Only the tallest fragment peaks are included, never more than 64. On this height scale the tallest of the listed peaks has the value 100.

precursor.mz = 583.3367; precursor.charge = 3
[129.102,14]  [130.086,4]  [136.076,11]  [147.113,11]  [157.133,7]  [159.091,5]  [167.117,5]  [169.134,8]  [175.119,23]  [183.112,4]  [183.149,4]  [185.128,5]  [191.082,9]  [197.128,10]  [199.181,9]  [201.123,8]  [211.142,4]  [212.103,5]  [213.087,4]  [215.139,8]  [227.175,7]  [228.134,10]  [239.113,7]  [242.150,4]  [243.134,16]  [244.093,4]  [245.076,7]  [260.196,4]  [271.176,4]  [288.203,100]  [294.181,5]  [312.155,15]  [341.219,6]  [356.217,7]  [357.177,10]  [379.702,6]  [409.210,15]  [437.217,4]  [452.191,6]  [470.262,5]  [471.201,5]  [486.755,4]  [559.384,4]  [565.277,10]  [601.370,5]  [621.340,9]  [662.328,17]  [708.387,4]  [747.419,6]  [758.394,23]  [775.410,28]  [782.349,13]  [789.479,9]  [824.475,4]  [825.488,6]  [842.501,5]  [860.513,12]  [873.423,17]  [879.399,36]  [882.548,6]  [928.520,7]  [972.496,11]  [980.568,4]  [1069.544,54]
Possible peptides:
  LPHAAGDLIATEVTVLK, probability 0.90
PTMs: none; Theoretical neutral mass: 1746.9880 Da; Explained intensity: 17%; Backbone bonds with an ion: 8 of 16; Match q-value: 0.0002; From protein: Phosphoglycerate kinase (pgk, A0ABY3ZB14); Protein's organism: Streptomyces rimosus; Measured neutral mass: 1746.988 Da; Stretches of unproven order: L1-P2, H3-D7, T11-E12, V13-V15
Ion assignments:
775.410: b8
662.328: b7
129.102: y1-H2O
860.513: y8
147.113: y1
789.479: y7
747.419: a8
842.501: y8-H2O
260.196: y2
211.142: b2
183.149: a2
559.384: y5
130.086: y1-NH3

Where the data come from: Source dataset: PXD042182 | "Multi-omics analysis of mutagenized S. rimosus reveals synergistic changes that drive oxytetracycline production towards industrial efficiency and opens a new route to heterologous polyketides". Taxonomy: Streptomyces rimosus subsp. rimosus. Sample conditions: material: cells. Digestion: trypsin. Instrument: Q Exactive HF. The software merged each recognised isotope cluster into one peak at charge 1.